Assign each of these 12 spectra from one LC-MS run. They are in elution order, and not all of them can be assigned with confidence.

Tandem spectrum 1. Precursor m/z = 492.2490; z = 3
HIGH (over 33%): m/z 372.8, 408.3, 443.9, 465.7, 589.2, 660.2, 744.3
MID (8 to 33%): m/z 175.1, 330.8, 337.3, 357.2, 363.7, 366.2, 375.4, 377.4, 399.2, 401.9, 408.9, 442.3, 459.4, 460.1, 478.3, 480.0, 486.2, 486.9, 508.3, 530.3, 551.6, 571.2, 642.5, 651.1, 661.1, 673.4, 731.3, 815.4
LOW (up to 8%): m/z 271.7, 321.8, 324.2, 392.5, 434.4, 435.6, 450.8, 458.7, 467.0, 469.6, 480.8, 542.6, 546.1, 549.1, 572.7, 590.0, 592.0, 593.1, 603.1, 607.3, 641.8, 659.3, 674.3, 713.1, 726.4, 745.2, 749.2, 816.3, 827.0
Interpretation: no reliable match
Precursor neutral mass: 1473.725 Da

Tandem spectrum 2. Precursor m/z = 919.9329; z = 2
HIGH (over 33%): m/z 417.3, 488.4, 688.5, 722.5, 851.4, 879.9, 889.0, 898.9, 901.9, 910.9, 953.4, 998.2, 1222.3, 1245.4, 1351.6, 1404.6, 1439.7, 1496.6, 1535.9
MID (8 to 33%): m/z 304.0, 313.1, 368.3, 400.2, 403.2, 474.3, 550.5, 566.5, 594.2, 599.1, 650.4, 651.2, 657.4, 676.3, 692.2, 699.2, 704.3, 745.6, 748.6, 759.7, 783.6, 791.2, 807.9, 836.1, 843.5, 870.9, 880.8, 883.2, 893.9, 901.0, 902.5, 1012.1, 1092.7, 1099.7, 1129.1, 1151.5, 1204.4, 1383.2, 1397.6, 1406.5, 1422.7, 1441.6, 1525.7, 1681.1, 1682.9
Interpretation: [+229.1629]-IGGHGAEY[+79.9663]GAEALER
Estimated confidence: high
Mods: a TMT 6/10/11-plex tag on the N-terminus and phosphorylation on Y8
Precursor neutral mass: 1837.851 Da
Peaks accounted for:
y2	304.0
b2 or y3-NH3	400.2
y3	417.3
y4	488.4
b4	594.2
b5	651.2
b11^2	676.3
y6	688.5
y12^2	692.2
b6-H2O	704.3
b6	722.5
y7	745.6
b7	851.4
prec-H2O^2	910.9
b9	1151.5
b10-H2O	1204.4
b10	1222.3
y11	1245.4
b11	1351.6
b12-H2O	1404.6
b12	1422.7
y13	1439.7
y14	1496.6
b13	1535.9

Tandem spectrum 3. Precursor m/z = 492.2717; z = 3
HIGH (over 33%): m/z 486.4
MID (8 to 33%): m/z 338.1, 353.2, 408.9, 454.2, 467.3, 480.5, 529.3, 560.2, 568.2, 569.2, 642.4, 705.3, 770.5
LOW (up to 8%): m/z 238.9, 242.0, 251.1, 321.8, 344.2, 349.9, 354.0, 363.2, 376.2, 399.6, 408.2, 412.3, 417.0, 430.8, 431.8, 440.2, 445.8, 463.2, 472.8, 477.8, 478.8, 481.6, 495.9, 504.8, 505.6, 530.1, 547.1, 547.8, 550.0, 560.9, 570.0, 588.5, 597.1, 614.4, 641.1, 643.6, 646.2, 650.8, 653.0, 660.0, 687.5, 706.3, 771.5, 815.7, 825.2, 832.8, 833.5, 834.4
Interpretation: [+229.1629]-WLLQHTEYR
Estimated confidence: high
Mods: a TMT 6/10/11-plex tag on the N-terminus
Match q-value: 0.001
Precursor neutral mass: 1473.793 Da
Peaks accounted for:
y2	338.1
y5-H2O^2	344.2
y5^2	353.2
y6-H2O^2	408.2
b5^2	454.2
y3	467.3
prec-H2O^3	486.4
b6-H2O^2	495.9
b6^2	504.8
b2	529.3
b7-H2O^2	560.2
y4	568.2
b3	642.4
y5	705.3
y5 iso1	706.3
b4	770.5
b4 iso1	771.5

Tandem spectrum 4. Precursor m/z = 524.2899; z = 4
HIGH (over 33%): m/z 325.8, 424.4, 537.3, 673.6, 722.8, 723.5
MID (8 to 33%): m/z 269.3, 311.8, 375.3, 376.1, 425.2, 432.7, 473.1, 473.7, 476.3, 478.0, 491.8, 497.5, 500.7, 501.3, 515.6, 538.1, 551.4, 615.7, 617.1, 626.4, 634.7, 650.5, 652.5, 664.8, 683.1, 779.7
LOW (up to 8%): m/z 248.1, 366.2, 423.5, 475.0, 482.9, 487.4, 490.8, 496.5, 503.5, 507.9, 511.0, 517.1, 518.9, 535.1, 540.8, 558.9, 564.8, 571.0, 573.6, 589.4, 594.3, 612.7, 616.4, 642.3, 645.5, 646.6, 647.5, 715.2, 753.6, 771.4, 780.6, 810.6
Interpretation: no peptide assigned
Precursor neutral mass: 2093.130 Da

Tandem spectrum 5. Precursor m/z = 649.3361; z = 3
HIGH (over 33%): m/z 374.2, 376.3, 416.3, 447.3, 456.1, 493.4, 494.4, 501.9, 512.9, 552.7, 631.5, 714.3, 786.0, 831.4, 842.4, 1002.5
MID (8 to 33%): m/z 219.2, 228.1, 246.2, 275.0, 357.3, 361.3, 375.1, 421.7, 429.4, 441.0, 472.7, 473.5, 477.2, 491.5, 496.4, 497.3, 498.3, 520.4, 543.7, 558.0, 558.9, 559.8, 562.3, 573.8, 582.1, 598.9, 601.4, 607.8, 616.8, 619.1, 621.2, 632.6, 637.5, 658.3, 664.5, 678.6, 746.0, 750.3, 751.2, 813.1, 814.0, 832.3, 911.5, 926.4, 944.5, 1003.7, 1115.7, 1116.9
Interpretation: [+229.1629]-ELELQC[+57.0215]LDGD[-18.0106]DAK[+229.1629]
Estimated confidence: low
Not ruled out: [+229.1629]-ELELQC[+57.0215]LD[-18.0106]GDDAK[+229.1629], low
Localization is not certain.
Organism: Mus musculus
Precursor neutral mass: 1944.986 Da
Peaks accounted for, assuming the first:
y1	376.3
y6^2	416.3
y2	447.3
y7^2	472.7
b6^2	501.9
y8^2	552.7
y3	562.3
b3	601.4
y9^2	616.8
b4	714.3
b11^2	750.3
b12^2	786.0
y6	831.4
y6 iso1	832.3
b5	842.4
y7	944.5
b6	1002.5
b7	1115.7

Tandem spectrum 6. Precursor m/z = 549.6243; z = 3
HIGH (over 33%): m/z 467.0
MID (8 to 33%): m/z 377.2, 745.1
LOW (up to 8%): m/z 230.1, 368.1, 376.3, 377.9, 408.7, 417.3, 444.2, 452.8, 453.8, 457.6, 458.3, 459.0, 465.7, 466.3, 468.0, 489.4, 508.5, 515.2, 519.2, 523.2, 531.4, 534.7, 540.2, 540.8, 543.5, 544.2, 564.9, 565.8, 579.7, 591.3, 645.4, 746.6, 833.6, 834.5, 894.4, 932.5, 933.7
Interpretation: no reliable match
Precursor neutral mass: 1645.851 Da

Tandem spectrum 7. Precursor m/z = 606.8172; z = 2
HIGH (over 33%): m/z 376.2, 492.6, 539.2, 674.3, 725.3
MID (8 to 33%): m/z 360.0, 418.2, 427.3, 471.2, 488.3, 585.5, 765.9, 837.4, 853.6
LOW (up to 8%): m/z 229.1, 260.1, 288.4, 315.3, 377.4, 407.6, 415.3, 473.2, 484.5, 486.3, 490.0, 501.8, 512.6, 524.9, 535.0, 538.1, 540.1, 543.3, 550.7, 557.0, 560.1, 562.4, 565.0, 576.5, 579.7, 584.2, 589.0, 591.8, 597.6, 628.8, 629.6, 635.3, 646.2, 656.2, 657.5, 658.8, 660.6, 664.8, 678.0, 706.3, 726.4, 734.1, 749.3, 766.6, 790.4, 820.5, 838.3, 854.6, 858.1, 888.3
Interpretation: DLMQWYK[+229.1629]
Estimated confidence: high
Mods: a TMT 6/10/11-plex tag on K7
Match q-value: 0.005
Organism: Mus musculus
Precursor neutral mass: 1211.620 Da
Peaks accounted for:
b2	229.1
b3	360.0
y1	376.2
y1 iso1	377.4
y4^2	427.3
b4-NH3	471.2
b4	488.3
y5^2	492.6
y2	539.2
y2 iso1	540.1
b5-H2O	656.2
b5	674.3
y3	725.3
y3 iso1	726.4
b6	837.4
b6 iso1	838.3
y4	853.6
y4 iso1	854.6

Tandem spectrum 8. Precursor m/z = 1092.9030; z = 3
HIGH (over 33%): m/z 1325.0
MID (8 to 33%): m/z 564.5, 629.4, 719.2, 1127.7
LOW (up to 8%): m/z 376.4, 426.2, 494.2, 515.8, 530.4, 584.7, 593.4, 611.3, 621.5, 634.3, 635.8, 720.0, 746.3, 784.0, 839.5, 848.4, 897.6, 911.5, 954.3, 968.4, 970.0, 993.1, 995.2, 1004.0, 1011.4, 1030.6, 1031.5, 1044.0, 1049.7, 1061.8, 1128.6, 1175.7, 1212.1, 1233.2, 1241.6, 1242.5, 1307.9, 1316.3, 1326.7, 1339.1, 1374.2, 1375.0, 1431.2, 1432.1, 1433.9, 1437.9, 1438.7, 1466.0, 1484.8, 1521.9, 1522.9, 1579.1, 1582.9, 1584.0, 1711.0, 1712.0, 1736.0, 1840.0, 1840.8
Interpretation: TSEVLVPSNGTANNVVQEPVNPPADISGNK[+229.1629]
Estimated confidence: fairly high
Mods: a TMT 6/10/11-plex tag on K30
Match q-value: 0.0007
Organism: Mus musculus
Precursor neutral mass: 3275.687 Da
Peaks accounted for:
y9^2	564.5
b6-H2O	611.3
y10^2	621.5
b6	629.4
y4	634.3
y12^2	719.2
y15^2	897.6
y8	1030.6
y8 iso1	1031.5
y9	1127.7
y21^2	1175.7
y10	1241.6
y10 iso1	1242.5
y24^2	1325.0
y25^2	1374.2
b16	1582.9
b16 iso1	1584.0
b18	1840.0
b18 iso1	1840.8

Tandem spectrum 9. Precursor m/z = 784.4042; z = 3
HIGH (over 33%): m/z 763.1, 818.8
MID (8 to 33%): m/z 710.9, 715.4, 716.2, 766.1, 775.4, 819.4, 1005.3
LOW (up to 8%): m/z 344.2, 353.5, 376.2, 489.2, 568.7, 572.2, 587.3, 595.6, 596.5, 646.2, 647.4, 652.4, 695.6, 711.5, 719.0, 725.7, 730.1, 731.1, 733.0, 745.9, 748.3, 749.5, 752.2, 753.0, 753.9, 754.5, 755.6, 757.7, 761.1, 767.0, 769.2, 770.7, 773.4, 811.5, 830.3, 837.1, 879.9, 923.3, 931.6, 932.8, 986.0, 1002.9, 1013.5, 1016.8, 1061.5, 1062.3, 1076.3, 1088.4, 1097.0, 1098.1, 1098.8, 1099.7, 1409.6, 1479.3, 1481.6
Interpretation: [+229.1629]-LYGGVC[+57.0215]YAGIDTDPELK[+229.1629] and a sodium ion in place of a proton (+21.982 Da), position not fixed by the fragments
Estimated confidence: low
Precursor neutral mass: 2350.191 Da
Peaks accounted for:
y1	376.2
y2	489.2
b11^2	710.9
y4	715.4
y4 iso1	716.2
b13^2	818.8
y5	830.3
y16^2	1005.3

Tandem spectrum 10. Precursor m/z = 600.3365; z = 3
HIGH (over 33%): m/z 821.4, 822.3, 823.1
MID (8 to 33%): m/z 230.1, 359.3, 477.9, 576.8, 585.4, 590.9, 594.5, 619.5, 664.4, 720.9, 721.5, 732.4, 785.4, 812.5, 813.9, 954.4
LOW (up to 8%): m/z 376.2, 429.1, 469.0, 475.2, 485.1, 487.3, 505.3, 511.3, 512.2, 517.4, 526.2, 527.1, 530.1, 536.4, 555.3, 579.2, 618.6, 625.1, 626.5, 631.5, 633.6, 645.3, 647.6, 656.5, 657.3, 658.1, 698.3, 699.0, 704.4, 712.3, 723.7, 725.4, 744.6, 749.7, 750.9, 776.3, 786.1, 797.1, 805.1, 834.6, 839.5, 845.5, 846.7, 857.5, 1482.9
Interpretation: [+229.1629]-EILFIPSENEK[+229.1629] + a sodium ion in place of a proton (+21.982 Da) (site open)
Estimated confidence: fairly high
Organism: Mus musculus
Precursor neutral mass: 1797.988 Da
Peaks accounted for:
b1 or y1-NH3	359.3
y1	376.2
y6^2	477.9
y2-H2O	487.3
y2	505.3
b3	585.4
b8^2	590.9
prec-H2O^3	594.5
y3	619.5
y9^2	664.4
y10^2	720.9
b4	732.4
b5	845.5
b5 iso1	846.7
y5	857.5
y6	954.4

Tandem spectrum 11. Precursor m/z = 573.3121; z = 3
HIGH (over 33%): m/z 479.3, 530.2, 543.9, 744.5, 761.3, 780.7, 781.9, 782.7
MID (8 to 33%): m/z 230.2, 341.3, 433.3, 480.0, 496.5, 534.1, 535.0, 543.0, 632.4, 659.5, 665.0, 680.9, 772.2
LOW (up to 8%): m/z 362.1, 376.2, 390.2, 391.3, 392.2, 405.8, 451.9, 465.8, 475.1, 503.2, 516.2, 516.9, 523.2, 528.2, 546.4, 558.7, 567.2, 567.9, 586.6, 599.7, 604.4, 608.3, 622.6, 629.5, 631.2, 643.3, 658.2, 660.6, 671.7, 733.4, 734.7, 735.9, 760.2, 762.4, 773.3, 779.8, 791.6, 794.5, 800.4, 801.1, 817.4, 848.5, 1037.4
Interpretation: [+229.1629]-C[+57.0215]LEEFELLGK[+229.1629] with a sodium ion in place of a proton (+21.982 Da) (unlocalised)
Estimated confidence: fairly high
Precursor neutral mass: 1716.914 Da
Peaks accounted for:
a1	362.1
y1	376.2
b1	390.2
b1 iso1	391.3
y2	433.3
y6^2	479.3
b2	503.2
b6^2	530.2
y7^2	543.9
y3	546.4
a3	604.4
b3	632.4
b8^2	643.3
y4	659.5
y4 iso1	660.6
y9^2	665.0
a4	733.4
b4	761.3
b4 iso1	762.4

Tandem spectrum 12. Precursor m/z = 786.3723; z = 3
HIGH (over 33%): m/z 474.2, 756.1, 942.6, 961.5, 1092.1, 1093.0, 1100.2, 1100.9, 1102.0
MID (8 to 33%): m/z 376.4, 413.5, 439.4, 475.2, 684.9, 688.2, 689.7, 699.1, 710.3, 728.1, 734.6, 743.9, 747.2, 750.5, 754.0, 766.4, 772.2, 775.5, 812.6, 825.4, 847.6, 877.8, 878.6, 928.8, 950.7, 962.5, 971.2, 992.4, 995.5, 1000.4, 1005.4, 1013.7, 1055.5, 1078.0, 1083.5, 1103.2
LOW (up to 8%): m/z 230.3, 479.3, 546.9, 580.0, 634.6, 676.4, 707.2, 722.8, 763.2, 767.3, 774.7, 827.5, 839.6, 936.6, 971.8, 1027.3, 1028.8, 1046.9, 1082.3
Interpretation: [+229.1629]-QQAMHLC[+57.0215]FENLMEGIER and a sodium ion in place of a proton (+21.982 Da), position not fixed by the fragments
Estimated confidence: fairly high
Precursor neutral mass: 2356.095 Da
Peaks accounted for:
b5^2	413.5
y4	474.2
y4 iso1	475.2
b4	688.2
b9-H2O^2	689.7
b9^2	699.1
y11^2	710.3
b10^2	756.1
b11^2	812.6
b5	825.4
y7	847.6
b12^2	877.8
y15^2	936.6
b13^2	942.6
y8	961.5
y8 iso1	962.5
b14^2	971.2
y16^2	1000.4
b15^2	1027.3
b16^2	1092.1

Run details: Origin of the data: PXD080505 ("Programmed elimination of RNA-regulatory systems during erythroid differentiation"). Species in the dataset: Homo sapiens and Mus musculus. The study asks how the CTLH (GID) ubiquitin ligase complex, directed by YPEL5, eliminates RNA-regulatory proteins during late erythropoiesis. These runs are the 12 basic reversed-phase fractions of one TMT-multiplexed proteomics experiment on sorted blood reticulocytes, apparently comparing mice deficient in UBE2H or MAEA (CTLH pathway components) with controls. The sample: material: sorted blood reticulocytes; method: TMT multiplexed, SPS-MS3 with FAIMS; fraction: BPRP fraction 06. The peptides come from proteins digested with trypsin. Fragmentation method: CID. The fragment scans are low resolution (about ±0.5 m/z).